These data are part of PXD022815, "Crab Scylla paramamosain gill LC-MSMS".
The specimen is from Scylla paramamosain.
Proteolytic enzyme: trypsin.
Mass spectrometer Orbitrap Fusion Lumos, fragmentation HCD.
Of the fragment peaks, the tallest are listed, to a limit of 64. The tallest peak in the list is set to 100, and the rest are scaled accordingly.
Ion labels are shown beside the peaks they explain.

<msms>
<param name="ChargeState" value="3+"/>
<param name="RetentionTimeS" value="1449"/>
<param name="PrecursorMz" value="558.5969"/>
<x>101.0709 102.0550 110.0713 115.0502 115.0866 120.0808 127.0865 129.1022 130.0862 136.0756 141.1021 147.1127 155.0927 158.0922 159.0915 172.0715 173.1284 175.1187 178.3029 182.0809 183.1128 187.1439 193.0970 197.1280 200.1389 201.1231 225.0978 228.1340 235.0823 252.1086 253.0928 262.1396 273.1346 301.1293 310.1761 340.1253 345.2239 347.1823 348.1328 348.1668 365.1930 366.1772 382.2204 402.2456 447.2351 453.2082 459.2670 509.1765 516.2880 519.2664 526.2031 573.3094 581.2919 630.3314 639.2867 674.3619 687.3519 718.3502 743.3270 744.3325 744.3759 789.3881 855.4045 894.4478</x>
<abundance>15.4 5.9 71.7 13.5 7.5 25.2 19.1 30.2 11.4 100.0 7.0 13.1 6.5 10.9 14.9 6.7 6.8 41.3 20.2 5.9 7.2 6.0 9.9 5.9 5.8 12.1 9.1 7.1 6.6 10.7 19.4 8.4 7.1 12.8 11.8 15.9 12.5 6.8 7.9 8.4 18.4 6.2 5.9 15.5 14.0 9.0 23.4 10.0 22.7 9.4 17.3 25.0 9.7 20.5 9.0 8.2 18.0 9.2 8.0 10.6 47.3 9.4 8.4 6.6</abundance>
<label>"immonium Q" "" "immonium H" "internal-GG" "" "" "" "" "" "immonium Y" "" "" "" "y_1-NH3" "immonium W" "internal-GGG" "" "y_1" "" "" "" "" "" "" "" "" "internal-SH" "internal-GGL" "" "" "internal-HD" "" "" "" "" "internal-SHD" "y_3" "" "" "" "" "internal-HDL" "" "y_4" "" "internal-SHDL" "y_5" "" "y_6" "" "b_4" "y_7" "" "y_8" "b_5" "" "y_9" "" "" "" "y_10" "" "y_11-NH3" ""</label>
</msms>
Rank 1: WSHDLYQGGGGGGGGLR
Certainty: confident
Close rivals: none
Modified residues: none
Elemental formula: C72H104N24O23
Error: -1.0 ppm
Explained intensity: 58%
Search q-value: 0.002
Protein: RRM domain-containing protein (O3P69_005389, A0AAW0UC70)
Species: Scylla paramamosain
Stretches of unproven order: W1-D4, Y6-Q7, G15-L16